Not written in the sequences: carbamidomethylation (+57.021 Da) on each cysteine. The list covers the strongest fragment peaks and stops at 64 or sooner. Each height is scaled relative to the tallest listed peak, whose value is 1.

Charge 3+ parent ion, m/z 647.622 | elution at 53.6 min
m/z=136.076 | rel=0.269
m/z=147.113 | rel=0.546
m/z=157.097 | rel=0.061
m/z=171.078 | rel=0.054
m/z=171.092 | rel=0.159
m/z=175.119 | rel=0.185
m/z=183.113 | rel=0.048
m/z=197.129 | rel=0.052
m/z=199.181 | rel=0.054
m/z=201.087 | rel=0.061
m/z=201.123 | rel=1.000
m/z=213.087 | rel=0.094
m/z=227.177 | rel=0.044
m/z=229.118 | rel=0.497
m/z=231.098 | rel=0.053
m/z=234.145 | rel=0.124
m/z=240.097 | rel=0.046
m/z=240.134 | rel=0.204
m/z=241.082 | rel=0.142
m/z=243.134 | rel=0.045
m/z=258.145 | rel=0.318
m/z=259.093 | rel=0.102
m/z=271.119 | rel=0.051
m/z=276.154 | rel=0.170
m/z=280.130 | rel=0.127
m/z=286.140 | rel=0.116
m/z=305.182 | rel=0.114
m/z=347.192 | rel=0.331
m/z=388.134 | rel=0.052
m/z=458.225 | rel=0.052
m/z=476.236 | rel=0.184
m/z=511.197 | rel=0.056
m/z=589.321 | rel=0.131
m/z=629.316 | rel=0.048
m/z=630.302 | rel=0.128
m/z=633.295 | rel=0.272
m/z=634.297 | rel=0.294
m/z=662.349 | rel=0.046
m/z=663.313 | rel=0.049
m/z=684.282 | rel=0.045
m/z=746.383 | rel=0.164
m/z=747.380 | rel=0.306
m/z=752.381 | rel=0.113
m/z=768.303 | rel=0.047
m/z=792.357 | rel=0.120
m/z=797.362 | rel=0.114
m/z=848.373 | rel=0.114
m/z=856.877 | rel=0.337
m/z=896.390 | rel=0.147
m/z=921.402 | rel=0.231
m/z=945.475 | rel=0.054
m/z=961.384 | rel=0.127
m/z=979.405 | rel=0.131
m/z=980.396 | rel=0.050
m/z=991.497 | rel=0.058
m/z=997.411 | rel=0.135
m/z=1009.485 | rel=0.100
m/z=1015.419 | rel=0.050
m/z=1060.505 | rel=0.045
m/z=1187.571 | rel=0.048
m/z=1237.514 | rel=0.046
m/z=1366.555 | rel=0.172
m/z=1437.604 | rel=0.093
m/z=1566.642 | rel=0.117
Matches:
- VEEEEERCQYLQ(deam)AEK (confidence 99%)
Modifications: deamidation on Q12; Formula: C80H125N21O33S; Bond coverage: 10 of 14; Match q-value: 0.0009; Protein's organism: Mus musculus; Order not fixed by the main ion series: E6-Q9
Ion assignments: a2 201.123 | y1 147.113 | b2 229.118 | y13 2+ 856.877 | y3 347.192 | y2-H2O 258.145 | imm(Y) 136.076 | y14 2+ 921.402 | y4 476.236 | y2 276.154 | internal-EE-H2O 241.082 | y5 589.321 | y12 2+ 792.357 | y13-NH3 2+ 848.373 | y6 752.381 | internal-EE 259.093 | internal-Q(deam)A 201.087 | internal-EE-CO 231.098 | y4-H2O 458.225 | internal-EEE 388.134 | y10 2+ 663.313 | internal-LQ(deam) 243.134

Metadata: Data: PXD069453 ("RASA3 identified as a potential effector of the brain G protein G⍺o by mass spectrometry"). Source species: Mus musculus. Sample conditions: material: whole brain lysate immunoprecipitate; treatment: anti-Gαo IP, GDP; dose: 100 µM nucleotide; extract: gel plug in-gel tryptic digest. Peptides were produced with trypsin as the protease. What were the spectra measured on? Q Exactive Plus.